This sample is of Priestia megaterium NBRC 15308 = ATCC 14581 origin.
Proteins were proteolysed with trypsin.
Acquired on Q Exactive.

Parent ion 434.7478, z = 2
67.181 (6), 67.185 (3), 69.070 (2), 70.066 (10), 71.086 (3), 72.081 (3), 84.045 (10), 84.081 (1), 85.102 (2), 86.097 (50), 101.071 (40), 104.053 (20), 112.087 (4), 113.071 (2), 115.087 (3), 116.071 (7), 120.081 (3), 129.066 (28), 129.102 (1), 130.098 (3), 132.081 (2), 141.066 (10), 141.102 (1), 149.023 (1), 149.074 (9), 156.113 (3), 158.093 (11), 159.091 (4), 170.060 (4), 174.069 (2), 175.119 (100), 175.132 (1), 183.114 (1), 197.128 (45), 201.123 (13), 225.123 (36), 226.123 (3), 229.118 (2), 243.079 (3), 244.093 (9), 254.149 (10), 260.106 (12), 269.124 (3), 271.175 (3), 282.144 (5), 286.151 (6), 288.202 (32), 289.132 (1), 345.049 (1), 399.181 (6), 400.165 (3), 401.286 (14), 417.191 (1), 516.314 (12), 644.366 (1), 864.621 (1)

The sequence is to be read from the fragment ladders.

The neutral mass of the precursor (m/z 434.7478, 2+) is 867.481 Da.

Start at 19.018 (water plus a proton) and follow the y series from the C-terminus:
y1 175.119: +156.101 = R
y2 288.202: +113.083 = L/I
y3 401.286: +113.084 = L/I
y4 516.314: +115.028 = D
y(n) 644.366: +128.052 = a gap, perhaps Q, or A + G
End of the y ladder to MH+: 224.12 = an unread stretch

In the b series, reading runs from the N-terminus and begins at a proton (1.007):
b(n) 225.123: +224.116 = an unread stretch
b(n) 282.144: +57.021 = G

Joining the ladders at b 282.144 and y 516.314: 71.04 = A

Combined: {224.116}GADLLR. These steps give only the mass of each gap. L stands for leucine or isoleucine, which have the same mass.

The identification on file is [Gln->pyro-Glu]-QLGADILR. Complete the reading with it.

224.116 Da is [Gln->pyro-Glu]-QL, whose residues add up to 224.116.
The peptide's calculated mass is 867.481 Da.

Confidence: very high
Peak labels: 175.12 y(1); 288.20 y(2); 401.29 y(3); 516.31 y(4); 644.37 y(6); 225.12 b(2); 282.14 b(3); 158.09 y(1)-NH3; 271.18 y(2)-NH3; 84.05 a(1); 197.13 a(2); 254.15 a(3); 129.07 int(GA); 201.12 int(DI-CO); 229.12 int(DI); 244.09 int(GAD); 86.10 imm L/I; 101.07 imm Q; 112.09 imm R-NH3